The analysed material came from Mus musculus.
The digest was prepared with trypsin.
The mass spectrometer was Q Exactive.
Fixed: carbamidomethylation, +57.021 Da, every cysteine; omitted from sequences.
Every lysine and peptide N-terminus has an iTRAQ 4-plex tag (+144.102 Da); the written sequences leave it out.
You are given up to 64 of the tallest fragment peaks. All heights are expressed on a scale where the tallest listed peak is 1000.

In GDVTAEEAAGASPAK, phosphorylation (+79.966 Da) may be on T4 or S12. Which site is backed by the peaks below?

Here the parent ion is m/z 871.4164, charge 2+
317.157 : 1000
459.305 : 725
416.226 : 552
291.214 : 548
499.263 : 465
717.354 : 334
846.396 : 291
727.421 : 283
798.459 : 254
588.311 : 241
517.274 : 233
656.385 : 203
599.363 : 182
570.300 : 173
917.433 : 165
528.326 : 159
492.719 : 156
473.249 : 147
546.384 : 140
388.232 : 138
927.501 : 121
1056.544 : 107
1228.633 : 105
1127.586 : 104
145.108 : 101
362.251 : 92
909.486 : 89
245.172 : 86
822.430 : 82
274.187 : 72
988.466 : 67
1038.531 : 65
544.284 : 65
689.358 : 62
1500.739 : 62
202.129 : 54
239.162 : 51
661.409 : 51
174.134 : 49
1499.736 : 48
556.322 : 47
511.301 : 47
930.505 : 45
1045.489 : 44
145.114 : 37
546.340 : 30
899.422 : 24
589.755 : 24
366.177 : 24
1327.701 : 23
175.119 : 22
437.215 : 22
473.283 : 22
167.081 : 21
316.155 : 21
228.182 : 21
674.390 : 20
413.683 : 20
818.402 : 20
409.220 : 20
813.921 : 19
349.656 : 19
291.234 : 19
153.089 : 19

S12, not T4, is consistent with b5 at 588.311, b6 at 717.354 and b7 at 846.396. The peptide is GDVTAEEAAGAS(+79.97)PAK; the site is S12.

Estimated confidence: secure, 99%
Assigned peaks:
291.21	y1
362.25	y2
459.31	y3
202.13	b1
317.16	b2
416.23	b3
517.27	b4
588.31	b5
717.35	b6
846.40	b7
917.43	b8
988.47	b9
1045.49	b10
274.19	y1-NH3
528.33	y4-H3PO4
599.36	y5-H3PO4
656.39	y6-H3PO4
727.42	y7-H3PO4
798.46	y8-H3PO4
927.50	y9-H3PO4
1056.54	y10-H3PO4
1127.59	y11-H3PO4
1228.63	y12-H3PO4
1327.70	y13-H3PO4
499.26	b4-H2O
570.30	b5-H2O
899.42	b8-H2O
174.13	a1
388.23	a3
689.36	a6
818.40	a7
822.43	precursor-H3PO4²⁺
145.11	tag ion